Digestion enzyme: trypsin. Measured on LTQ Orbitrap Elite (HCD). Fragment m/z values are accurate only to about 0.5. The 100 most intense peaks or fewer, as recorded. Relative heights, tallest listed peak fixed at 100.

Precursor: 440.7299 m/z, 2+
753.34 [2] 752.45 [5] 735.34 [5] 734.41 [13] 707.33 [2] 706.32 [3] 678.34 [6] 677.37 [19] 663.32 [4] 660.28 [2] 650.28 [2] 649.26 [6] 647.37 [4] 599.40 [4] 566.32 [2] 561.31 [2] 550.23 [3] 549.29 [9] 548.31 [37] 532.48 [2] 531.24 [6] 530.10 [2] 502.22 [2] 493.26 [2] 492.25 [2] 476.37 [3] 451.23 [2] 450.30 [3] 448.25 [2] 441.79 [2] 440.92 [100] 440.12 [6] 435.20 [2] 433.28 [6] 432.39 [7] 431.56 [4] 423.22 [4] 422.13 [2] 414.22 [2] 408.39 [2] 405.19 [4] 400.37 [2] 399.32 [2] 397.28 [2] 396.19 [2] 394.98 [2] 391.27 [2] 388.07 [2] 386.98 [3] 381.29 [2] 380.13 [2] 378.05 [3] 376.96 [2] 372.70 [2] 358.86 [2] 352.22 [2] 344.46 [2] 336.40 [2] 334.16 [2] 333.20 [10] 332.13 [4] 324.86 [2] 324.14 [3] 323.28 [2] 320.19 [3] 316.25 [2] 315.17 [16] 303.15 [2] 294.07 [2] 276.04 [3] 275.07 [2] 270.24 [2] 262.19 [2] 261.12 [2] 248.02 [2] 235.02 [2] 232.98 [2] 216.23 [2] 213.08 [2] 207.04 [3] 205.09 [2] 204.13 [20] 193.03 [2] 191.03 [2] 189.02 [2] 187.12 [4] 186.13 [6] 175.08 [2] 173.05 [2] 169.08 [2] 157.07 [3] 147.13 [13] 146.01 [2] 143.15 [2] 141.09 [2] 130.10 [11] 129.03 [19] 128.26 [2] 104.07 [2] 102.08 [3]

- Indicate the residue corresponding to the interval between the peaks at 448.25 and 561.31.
  It works out to 113.06, which fits leucine or isoleucine (L/I) (residue mass 113.08).

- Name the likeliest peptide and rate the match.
  RYLDEGK [confident]

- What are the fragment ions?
  y1 147.13 | y2 204.13 | y3 333.20 | y4 448.25 | y5 561.31 | b2 320.19 | b3 433.28 | b4 548.31 | b5 677.37 | b6 734.41 | y2-H2O 186.13 | y3-H2O 315.17 | y6-H2O 706.32 | b2-NH3 303.15 | b4-NH3 531.24 | b5-NH3 660.28 | a3 405.19 | y1-H2O or a1 129.03 | p-H2O^2 431.56 | b4 M+1 549.29 | b5 M+1 678.34 | b6 M+1 735.34